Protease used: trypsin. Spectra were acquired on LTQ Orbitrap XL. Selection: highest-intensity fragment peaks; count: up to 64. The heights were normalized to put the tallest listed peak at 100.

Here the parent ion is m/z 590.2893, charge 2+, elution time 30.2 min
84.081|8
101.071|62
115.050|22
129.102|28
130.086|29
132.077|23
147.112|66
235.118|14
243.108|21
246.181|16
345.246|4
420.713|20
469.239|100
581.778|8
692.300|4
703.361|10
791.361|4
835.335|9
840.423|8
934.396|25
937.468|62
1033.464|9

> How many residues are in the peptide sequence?
Its length is 11 residues.

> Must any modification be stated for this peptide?
No modifications to list.

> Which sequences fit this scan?
  GGQPHQDDVVK	99%

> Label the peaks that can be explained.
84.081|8 immonium K-NH3
101.071|62 immonium Q
115.050|22 b2
129.102|28 y1-H2O
130.086|29 y1-NH3
132.077|23 unassigned
147.112|66 y1
235.118|14 int. PH
243.108|21 b3
246.181|16 y2
345.246|4 y3
420.713|20 y7++
469.239|100 y8++
581.778|8 precursor-NH3++
692.300|4 int. PHQDDV
703.361|10 y6
791.361|4 unassigned
835.335|9 b8
840.423|8 y7
934.396|25 b9
937.468|62 y8
1033.464|9 b10

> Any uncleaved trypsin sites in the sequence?
The peptide contains none.

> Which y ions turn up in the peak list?
y1, y2, y3, y6, y7 and y8.

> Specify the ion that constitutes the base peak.
m/z 469.239, ion y8++, the last 8 residues (PHQDDVVK), charge 2+.